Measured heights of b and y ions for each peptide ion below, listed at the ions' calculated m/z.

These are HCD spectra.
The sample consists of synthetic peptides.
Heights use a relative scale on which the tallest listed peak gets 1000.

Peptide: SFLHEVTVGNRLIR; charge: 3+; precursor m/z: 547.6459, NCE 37
BEGIN PEAKS
175.119,"631" = y1
235.108,"281" = b2
288.203,"207" = y2
401.287,"61" = y3
464.788,"106" = y8²⁺
514.322,"438" = y9²⁺
578.844,"1000" = y10²⁺
614.293,"56" = b5
647.373,"678" = y11²⁺
703.915,"354" = y12²⁺
928.569,"43" = y8
END PEAKS

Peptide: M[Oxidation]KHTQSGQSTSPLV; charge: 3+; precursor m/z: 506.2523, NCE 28
BEGIN PEAKS
118.086,"698" = y1
231.170,"121" = y2
276.138,"54" = b2
328.223,"246" = y3
457.711,"107" = b8²⁺
501.227,"182" = b9²⁺
551.751,"72" = b10²⁺
595.267,"1000" = b11²⁺
642.303,"55" = b5
643.793,"182" = b12²⁺
700.335,"336" = b13²⁺
914.415,"58" = b8
1189.527,"39" = b11
END PEAKS

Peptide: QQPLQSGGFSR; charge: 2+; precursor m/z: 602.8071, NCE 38
BEGIN PEAKS
175.119,"110" = y1
257.124,"107" = b2
262.151,"28" = y2
354.177,"6" = b3
409.219,"20" = y3
466.241,"44" = y4
474.749,"30" = y9²⁺
523.262,"139" = y5
610.294,"354" = y6
738.353,"323" = y7
851.437,"156" = y8
948.490,"1000" = y9
END PEAKS

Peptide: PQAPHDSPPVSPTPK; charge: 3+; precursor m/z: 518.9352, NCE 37
BEGIN PEAKS
147.113,"554" = y1
226.119,"559" = b2
244.166,"1000" = y2
266.137,"295" = b5²⁺
297.156,"232" = b3
323.651,"724" = b6²⁺
363.213,"165" = y7²⁺
367.167,"500" = b7²⁺
394.208,"105" = b4
411.740,"266" = y8²⁺
415.693,"226" = b8²⁺
442.266,"193" = y4
529.298,"281" = y5
557.270,"96" = b11²⁺
581.299,"144" = y11²⁺
628.366,"120" = y6
725.419,"652" = y7
733.326,"171" = b7
822.472,"421" = y8
909.504,"142" = y9
END PEAKS

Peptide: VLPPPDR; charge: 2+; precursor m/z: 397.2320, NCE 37
BEGIN PEAKS
175.119,"575" = y1
213.160,"86" = b2
242.629,"750" = y4²⁺
290.146,"58" = y2
291.156,"247" = y5²⁺
387.199,"620" = y3
484.251,"1000" = y4
581.304,"620" = y5
END PEAKS

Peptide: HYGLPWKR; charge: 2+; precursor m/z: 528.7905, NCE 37
BEGIN PEAKS
175.119,"642" = y1
301.130,"469" = b2
358.151,"115" = b3
460.261,"18" = y7²⁺
471.235,"69" = b4
586.346,"372" = y4
699.430,"74" = y5
756.452,"1000" = y6
919.515,"799" = y7
END PEAKS

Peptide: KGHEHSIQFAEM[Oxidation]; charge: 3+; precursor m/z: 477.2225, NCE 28
BEGIN PEAKS
166.053,"1000" = y1
295.096,"67" = y2
295.146,"29" = b5²⁺
338.662,"30" = b6²⁺
395.204,"60" = b7²⁺
459.233,"469" = b8²⁺
532.767,"534" = b9²⁺
568.286,"739" = b10²⁺
589.284,"44" = b5
632.807,"473" = b11²⁺
789.400,"52" = b7
917.459,"59" = b8
1135.564,"24" = b10
END PEAKS

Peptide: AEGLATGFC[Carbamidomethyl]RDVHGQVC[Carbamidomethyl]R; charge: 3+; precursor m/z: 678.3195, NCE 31
BEGIN PEAKS
175.119,"42" = y1
201.087,"276" = b2
258.108,"459" = b3
335.150,"10" = y2
378.682,"139" = y6²⁺
428.216,"161" = y7²⁺
434.218,"9" = y3
442.230,"36" = b5
562.277,"15" = y4
619.298,"206" = y5
643.796,"54" = y10²⁺
717.330,"84" = y11²⁺
745.841,"404" = y12²⁺
756.357,"69" = y6
796.364,"651" = y13²⁺
831.883,"1000" = y14²⁺
855.425,"68" = y7
888.425,"109" = y15²⁺
916.936,"792" = y16²⁺
981.457,"52" = y17²⁺
1178.526,"81" = b11
1277.594,"17" = b12
END PEAKS

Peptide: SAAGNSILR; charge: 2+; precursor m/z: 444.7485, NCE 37
BEGIN PEAKS
159.076,"917" = b2
175.119,"399" = y1
230.114,"67" = b3
287.135,"11" = b4
288.203,"183" = y2
401.178,"4" = b5
401.233,"5" = y8²⁺
401.287,"129" = y3
488.319,"286" = y4
602.362,"212" = y5
659.383,"806" = y6
730.421,"1000" = y7
801.458,"43" = y8
END PEAKS

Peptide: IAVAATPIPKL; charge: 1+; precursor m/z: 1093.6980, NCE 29
BEGIN PEAKS
260.197,"29" = y2
284.197,"79" = b3
355.234,"104" = b4
357.250,"974" = y3
426.271,"177" = b5
527.319,"262" = b6
567.386,"1000" = y5
624.372,"195" = b7
668.434,"220" = y6
737.456,"315" = b8
739.471,"103" = y7
810.508,"81" = y8
909.577,"77" = y9
962.603,"37" = b10
980.614,"59" = y10
END PEAKS

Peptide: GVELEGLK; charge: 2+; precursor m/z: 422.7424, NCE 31
BEGIN PEAKS
147.113,"260" = y1
157.097,"331" = b2
260.197,"62" = y2
286.140,"64" = b3
317.218,"231" = y3
394.232,"42" = y7²⁺
446.261,"176" = y4
559.345,"247" = y5
688.388,"1000" = y6
END PEAKS

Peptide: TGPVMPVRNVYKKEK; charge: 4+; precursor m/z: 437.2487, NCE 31
BEGIN PEAKS
147.113,"135" = y1
159.076,"279" = b2
202.629,"7" = y3²⁺
256.129,"15" = b3
276.155,"108" = y2
348.208,"9" = y5²⁺
355.198,"10" = b4
404.250,"131" = y3
420.919,"140" = y10³⁺
464.599,"119" = y11³⁺
497.622,"50" = y12³⁺
529.973,"299" = y13³⁺
532.345,"63" = y4
532.814,"11" = y8²⁺
548.980,"50" = y14³⁺
582.348,"32" = y9²⁺
630.875,"1000" = y10²⁺
695.409,"29" = y5
696.395,"721" = y11²⁺
745.929,"336" = y12²⁺
END PEAKS

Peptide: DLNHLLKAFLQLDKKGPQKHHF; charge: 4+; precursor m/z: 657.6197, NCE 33
BEGIN PEAKS
166.086,"390" = y1
229.118,"304" = b2
303.145,"1000" = y2
343.161,"66" = b3
397.209,"106" = y6²⁺
417.745,"34" = b7²⁺
425.720,"184" = y7²⁺
440.204,"251" = y3
445.582,"20" = y11³⁺
453.264,"234" = b8²⁺
480.220,"361" = b4
488.269,"51" = y12³⁺
489.767,"102" = y8²⁺
525.963,"127" = y13³⁺
526.798,"158" = b9²⁺
553.815,"439" = y9²⁺
568.299,"76" = y4
574.986,"70" = y14³⁺
583.340,"106" = b10²⁺
593.304,"443" = b5
598.665,"51" = y15³⁺
611.328,"218" = y10²⁺
612.356,"136" = b16³⁺
641.363,"141" = y16³⁺
647.369,"63" = b11²⁺
667.870,"390" = y11²⁺
679.058,"65" = y17³⁺
687.393,"25" = b18³⁺
696.358,"21" = y5
703.911,"19" = b12²⁺
706.388,"445" = b6
716.753,"69" = y18³⁺
730.092,"32" = b19³⁺
731.899,"311" = y12²⁺
761.425,"88" = b13²⁺
762.439,"118" = y19³⁺
775.778,"33" = b20³⁺
788.441,"316" = y13²⁺
793.410,"86" = y6
800.453,"98" = y20³⁺
821.464,"35" = b21³⁺
834.483,"65" = b7
850.432,"252" = y7
861.976,"121" = y14²⁺
889.520,"50" = b15²⁺
897.494,"158" = y15²⁺
905.520,"82" = b8
961.542,"75" = y16²⁺
978.527,"71" = y8
1018.084,"37" = y17²⁺
1052.589,"42" = b9
1074.626,"29" = y18²⁺
1106.622,"24" = y9
1221.649,"22" = y10
END PEAKS

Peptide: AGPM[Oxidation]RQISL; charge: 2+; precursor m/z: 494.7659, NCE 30
BEGIN PEAKS
129.066,"69" = b2
132.102,"160" = y1
219.134,"660" = y2
226.119,"24" = b3
265.131,"43" = b5²⁺
329.160,"213" = b6²⁺
332.218,"23" = y3
373.154,"24" = b4
385.703,"210" = b7²⁺
429.219,"305" = b8²⁺
430.737,"1000" = y7²⁺
459.247,"195" = y8²⁺
529.255,"75" = b5
616.378,"126" = y5
657.314,"287" = b6
763.413,"92" = y6
770.398,"478" = b7
857.430,"84" = b8
860.466,"109" = y7
917.487,"30" = y8
END PEAKS